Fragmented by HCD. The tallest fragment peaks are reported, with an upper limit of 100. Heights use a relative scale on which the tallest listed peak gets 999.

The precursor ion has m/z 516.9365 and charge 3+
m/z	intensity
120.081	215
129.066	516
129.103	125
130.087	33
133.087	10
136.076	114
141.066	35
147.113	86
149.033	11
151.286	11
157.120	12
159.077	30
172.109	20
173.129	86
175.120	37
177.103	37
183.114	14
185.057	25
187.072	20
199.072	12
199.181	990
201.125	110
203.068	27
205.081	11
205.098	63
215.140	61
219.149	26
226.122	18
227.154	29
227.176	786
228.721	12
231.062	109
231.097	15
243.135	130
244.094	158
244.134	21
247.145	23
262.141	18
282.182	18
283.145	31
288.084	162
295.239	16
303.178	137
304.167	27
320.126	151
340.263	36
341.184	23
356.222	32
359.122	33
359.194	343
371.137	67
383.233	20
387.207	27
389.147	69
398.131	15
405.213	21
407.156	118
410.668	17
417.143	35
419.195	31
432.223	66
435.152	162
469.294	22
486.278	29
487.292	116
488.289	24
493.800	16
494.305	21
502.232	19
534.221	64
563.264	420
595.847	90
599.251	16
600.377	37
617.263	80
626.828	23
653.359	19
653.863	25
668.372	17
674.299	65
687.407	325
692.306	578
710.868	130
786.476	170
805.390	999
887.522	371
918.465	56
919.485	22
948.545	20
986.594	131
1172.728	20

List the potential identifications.
1. GADDGFVTVSLKPDK (99%)

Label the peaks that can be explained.
129.066,b2
887.522,y8
359.194,y3
687.407,y6
120.081,imm. F
786.476,y7
288.084,DDG internal
435.152,DDGF internal
244.094,b3
320.126,DGF internal
986.594,y9
710.868,y13(2+)
129.103,y1-18
487.292,y4
595.847,y11(2+)
147.113,y1
600.377,y5
359.122,b4
130.087,y1-17
419.195,DGFV internal
304.167,GFV internal
653.863,y12(2+) iso1
341.184,y3-18
405.213,GFVT internal
653.359,y12(2+)
262.141,y2
493.800,y9(2+)
398.131,b5-18